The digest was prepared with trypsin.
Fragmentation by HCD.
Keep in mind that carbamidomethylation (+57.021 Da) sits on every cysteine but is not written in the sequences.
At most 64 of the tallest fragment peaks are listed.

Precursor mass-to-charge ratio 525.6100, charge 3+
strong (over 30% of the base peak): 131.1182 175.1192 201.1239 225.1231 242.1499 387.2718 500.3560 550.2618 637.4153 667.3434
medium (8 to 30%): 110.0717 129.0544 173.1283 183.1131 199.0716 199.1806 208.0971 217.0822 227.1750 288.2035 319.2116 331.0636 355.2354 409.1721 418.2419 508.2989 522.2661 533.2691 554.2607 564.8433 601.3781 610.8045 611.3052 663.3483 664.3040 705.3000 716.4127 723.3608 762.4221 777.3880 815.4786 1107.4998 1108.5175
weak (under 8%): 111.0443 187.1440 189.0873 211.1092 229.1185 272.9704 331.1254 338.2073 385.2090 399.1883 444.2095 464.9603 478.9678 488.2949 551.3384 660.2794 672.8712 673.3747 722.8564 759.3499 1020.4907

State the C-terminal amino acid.
Arginine, symbol R.

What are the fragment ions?
175.12 [y1 +R], 418.24 [y3 +KD], 533.27 [y4 +D], 664.30 [y5 +M], 777.39 [y6 +I], 1020.49 [y8 +NE], 1107.50 [y9 +S], 554.26 [y9²⁺], 610.80 [y10²⁺ +L], 667.34 [y11²⁺ +L], 242.15 [b2 +LQ], 355.24 [b3 +L], 722.86 [y12-NH3²⁺], 225.12 [b2-NH3], 338.21 [b3-NH3], 331.13 [int. SNE], 444.21 [int. LSNE], 611.31 [y10²⁺ isotope]

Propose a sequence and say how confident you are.
LQLLSNEIMDKDR
Confidence: secure

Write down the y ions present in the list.
y1, y3, y4, y5, y6, y8, y9, y10 and y11.

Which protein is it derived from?
Centromere protein F (CENPF, P49454), residues 739 to 751.

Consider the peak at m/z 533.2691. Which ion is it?
Identity of m/z 533.2691: y4 - the last 4 residues (DKDR), charge 1+.

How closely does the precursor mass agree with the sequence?
The error is -3.3 ppm, given a calculated m/z of 525.6117.